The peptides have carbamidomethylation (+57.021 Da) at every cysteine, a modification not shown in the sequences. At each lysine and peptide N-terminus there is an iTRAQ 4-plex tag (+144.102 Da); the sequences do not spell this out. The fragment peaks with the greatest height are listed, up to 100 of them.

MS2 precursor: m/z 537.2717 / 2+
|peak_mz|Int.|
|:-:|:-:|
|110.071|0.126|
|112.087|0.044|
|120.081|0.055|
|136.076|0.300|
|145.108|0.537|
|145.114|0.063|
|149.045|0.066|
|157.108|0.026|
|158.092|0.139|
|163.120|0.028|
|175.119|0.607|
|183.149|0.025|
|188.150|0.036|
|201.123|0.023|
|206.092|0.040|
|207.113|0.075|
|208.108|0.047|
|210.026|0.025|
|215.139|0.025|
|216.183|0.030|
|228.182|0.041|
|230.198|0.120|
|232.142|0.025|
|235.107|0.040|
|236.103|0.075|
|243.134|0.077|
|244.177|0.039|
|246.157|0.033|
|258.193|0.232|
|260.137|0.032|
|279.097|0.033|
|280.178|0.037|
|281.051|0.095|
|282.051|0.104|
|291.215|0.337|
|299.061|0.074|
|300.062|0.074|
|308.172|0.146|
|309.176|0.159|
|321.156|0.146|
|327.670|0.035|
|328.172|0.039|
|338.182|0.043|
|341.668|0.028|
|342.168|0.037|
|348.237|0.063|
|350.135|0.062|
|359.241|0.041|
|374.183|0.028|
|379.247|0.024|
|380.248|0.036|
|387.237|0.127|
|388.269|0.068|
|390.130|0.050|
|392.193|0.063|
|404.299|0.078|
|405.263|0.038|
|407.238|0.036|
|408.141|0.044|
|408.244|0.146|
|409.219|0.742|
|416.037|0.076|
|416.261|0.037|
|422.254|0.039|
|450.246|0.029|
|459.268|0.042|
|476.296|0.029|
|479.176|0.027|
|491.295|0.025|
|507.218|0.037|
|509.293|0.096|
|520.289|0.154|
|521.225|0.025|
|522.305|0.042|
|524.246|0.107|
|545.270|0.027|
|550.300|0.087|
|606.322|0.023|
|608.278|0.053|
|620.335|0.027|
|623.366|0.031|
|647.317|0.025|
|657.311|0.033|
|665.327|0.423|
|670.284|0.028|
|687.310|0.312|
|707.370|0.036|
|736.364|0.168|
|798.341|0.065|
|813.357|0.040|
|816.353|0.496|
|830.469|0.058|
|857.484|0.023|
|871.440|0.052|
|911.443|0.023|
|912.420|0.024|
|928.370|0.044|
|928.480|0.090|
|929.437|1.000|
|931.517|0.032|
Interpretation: LEYDAYR
Conf.: high, 99%
Modifications: only the fixed ones; Precursor error: -2.1 ppm; Intensity explained: 53%; Cleavages seen: 6 of 6; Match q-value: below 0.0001; Observed mass: 1072.529 Da; Stretches of unproven order: none
Fragment annotation:
409.219 → y3
175.119 → y1
145.108 → whole tag
816.353 → y6
665.327 → b4
687.310 → y5
136.076 → imm(Y)
258.193 → b1
736.364 → b5
321.156 → y2-NH3
158.092 → y1-NH3
387.237 → b2
230.198 → a1
524.246 → y4
550.300 → b3
207.113 → internal-AY-CO
798.341 → y6-H2O
392.193 → y3-NH3
350.135 → internal-YDA
390.130 → internal-EYD-H2O
112.087 → imm(R-NH3)
408.141 → internal-EYD
338.182 → y2
522.305 → a3
359.241 → a2
235.107 → internal-AY
507.218 → y4-NH3
279.097 → internal-YD
670.284 → y5-NH3
479.176 → internal-EYDA
157.108 → y1-H2O
647.317 → b4-H2O

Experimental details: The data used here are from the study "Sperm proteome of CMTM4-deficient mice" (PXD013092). The biological material was derived from Mus musculus. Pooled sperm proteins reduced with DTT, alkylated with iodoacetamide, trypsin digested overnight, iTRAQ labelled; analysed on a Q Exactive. The sample: material: sperm; itraq mix: Cmtm4 knockout and wild type. The digesting enzyme was trypsin. Data acquired on Q Exactive.